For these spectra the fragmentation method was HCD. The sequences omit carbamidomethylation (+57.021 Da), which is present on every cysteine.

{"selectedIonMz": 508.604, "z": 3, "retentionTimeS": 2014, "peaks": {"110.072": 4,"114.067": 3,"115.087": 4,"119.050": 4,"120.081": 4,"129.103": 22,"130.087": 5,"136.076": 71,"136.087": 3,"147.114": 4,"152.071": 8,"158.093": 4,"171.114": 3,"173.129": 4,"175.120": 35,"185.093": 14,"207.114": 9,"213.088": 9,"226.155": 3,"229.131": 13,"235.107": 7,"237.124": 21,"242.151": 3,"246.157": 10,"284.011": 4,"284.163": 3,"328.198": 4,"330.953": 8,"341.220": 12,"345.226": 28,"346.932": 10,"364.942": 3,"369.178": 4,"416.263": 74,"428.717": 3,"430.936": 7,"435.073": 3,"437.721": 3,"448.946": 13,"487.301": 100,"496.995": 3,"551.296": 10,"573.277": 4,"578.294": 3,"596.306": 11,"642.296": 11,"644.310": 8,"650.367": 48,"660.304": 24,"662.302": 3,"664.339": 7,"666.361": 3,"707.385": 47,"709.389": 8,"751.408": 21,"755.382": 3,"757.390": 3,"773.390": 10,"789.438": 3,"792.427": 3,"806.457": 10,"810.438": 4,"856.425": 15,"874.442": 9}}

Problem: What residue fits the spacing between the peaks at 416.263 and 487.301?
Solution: They sit 71.038 apart, and that matches alanine (A) (residue mass 71.037).

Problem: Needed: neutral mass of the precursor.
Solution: The calculation (m/z − 1.00728) × 3 returns 1522.790 Da.

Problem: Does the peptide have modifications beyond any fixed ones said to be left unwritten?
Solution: Yes. To report: oxidation on M3.

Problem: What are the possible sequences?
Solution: {"KPM[+15.9949]AESITYAAVAR": "99%"}

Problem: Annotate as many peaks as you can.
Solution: imm(Y) (136.076) | y1-NH3 (158.093) | internal-AV (171.114) | y1 (175.120) | internal-YA-CO (207.114) | b2 (226.155) | y2-NH3 (229.131) | internal-YA (235.107) | internal-AAV (242.151) | y2 (246.157) | y3-NH3 (328.198) | y3 (345.226) | y4 (416.263) | b8-H2O++ (428.717) | b8++ (437.721) | y5 (487.301) | b5 (573.277) | b6-CH4SO (596.306) | b6-H2O (642.296) | y6 (650.367) | b6 (660.304) | b7-CH4SO (709.389) | y7 (751.408) | b7-H2O (755.382) | b7 (773.390) | b8-CH4SO (810.438) | b8-H2O (856.425) | b8 (874.442)

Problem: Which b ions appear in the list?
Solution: b2, b5, b6, b7 and b8.